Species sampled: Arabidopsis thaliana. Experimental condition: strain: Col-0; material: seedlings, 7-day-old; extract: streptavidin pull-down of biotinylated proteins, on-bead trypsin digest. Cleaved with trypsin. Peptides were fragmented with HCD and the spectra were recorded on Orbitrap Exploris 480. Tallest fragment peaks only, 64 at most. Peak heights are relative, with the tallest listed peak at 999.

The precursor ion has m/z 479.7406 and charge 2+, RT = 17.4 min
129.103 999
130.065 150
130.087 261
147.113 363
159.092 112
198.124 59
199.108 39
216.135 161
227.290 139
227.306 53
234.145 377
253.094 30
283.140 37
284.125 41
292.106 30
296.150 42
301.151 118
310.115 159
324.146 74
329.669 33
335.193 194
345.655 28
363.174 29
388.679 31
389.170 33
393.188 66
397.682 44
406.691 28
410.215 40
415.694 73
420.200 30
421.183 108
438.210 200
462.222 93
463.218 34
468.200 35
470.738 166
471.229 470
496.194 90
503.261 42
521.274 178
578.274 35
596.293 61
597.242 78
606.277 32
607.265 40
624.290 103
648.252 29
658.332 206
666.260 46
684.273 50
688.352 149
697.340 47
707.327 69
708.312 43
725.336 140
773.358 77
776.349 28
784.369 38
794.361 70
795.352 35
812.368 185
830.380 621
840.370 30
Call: KGDHWTSK
Match probability: 99%
Modifications: none
Error: -0.2 ppm
Explained intensity: 83%
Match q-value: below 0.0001
Residues whose order the peaks leave open: none
Peak assignments:
129.103 999 y1-18
130.065 150 ?
130.087 261 y1-17
147.113 363 y1
159.092 112 immonium W
198.124 59 ?
199.108 39 ?
216.135 161 y2-18
227.290 139 ?
227.306 53 ?
234.145 377 y2
253.094 30 internal-DH
283.140 37 b3-18
284.125 41 b3-17
292.106 30 ?
296.150 42 internal-HW-28
301.151 118 b3
310.115 159 internal-GDH
324.146 74 internal-HW
329.669 33 y5^2
335.193 194 y3
345.655 28 ?
363.174 29 b6^2
388.679 31 ?
389.170 33 ?
393.188 66 ?
397.682 44 b7-18^2
406.691 28 b7^2
410.215 40 a4
415.694 73 y7^2
420.200 30 b4-18
421.183 108 b4-17
438.210 200 b4
462.222 93 ?
463.218 34 ?
468.200 35 ?
470.738 166 parent-18^2
471.229 470 parent-17^2
496.194 90 internal-GDHW
503.261 42 y4-18
521.274 178 y4
578.274 35 ?
596.293 61 a5
597.242 78 ?
606.277 32 b5-18
607.265 40 b5-17
624.290 103 b5
648.252 29 ?
658.332 206 y5
666.260 46 ?
684.273 50 ?
688.352 149 ?
697.340 47 a6
707.327 69 b6-18
708.312 43 b6-17
725.336 140 b6
773.358 77 y6
776.349 28 ?
784.369 38 ?
794.361 70 b7-18
795.352 35 ?
812.368 185 b7
830.380 621 y7
840.370 30 ?